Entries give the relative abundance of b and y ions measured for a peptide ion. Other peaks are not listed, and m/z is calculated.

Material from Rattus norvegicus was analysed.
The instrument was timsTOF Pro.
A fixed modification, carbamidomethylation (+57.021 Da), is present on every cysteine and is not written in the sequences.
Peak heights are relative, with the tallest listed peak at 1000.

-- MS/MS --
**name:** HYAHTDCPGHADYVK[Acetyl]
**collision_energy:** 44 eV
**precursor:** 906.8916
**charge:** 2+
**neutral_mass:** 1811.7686
mass/charge,Intensity,label
288.192,573,y2
301.130,885,b2
372.167,160,b3
451.255,458,y3
509.226,511,b4
566.282,1000,y4
610.273,214,b5
637.319,679,y5
725.300,687,b6
774.378,519,y6
831.400,366,y7
885.331,336,b7
928.452,588,y8
982.384,458,b8
1039.405,351,b9
1088.483,466,y9
1176.464,351,b10
1203.510,718,y10
1247.501,298,b11
1304.558,69,y11
1362.528,145,b12
1441.616,374,y12
1512.654,412,y13
1525.591,374,b13

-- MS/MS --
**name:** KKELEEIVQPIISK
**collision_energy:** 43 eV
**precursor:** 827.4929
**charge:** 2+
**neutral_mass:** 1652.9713
mass/charge,Intensity,label
347.229,302,y3
386.240,619,b3
460.313,432,y4
499.324,1000,b4
557.366,331,y5
628.366,906,b5
685.424,425,y6
757.409,338,b6
784.493,331,y7
870.493,381,b7
897.577,158,y8
969.562,295,b8
1026.619,396,y9
1097.620,360,b9
1155.662,360,y10
1268.746,381,y11
1397.789,288,y12

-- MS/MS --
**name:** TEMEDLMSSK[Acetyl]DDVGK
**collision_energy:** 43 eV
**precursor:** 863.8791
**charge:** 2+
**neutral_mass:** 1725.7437
mass/charge,Intensity,label
204.134,773,y2
231.098,707,b2
303.203,540,y3
362.138,473,b3
418.230,313,y4
491.181,293,b4
533.257,1000,y5
606.208,367,b5
703.362,340,y6
719.292,340,b6
790.394,427,y7
877.426,453,y8
937.364,333,b8
1008.467,473,y9
1121.551,367,y10
1236.578,440,y11
1365.620,153,y12
1496.661,60,y13

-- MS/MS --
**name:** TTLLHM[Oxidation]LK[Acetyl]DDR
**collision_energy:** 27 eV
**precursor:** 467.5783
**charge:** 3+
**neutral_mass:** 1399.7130
mass/charge,Intensity,label
290.146,777,y2
357.186,485,b6++
405.173,1000,y3
486.732,864,y7++
543.274,670,y8++
575.278,757,y4
599.816,748,y9++
650.340,495,y10++
688.362,777,y5
835.398,543,y6
972.457,447,y7
1085.541,485,y8

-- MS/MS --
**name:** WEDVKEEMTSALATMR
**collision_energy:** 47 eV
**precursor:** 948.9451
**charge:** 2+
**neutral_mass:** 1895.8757
mass/charge,Intensity,label
431.156,617,b3
478.244,1000,y4
530.225,785,b4
591.328,84,y5
658.320,589,b5
662.365,467,y6
749.397,523,y7
787.362,523,b6
850.445,514,y8
916.405,393,b7
981.486,243,y9
1047.445,421,b8
1110.528,495,y10
1148.493,393,b9
1239.571,224,y11
1367.666,430,y12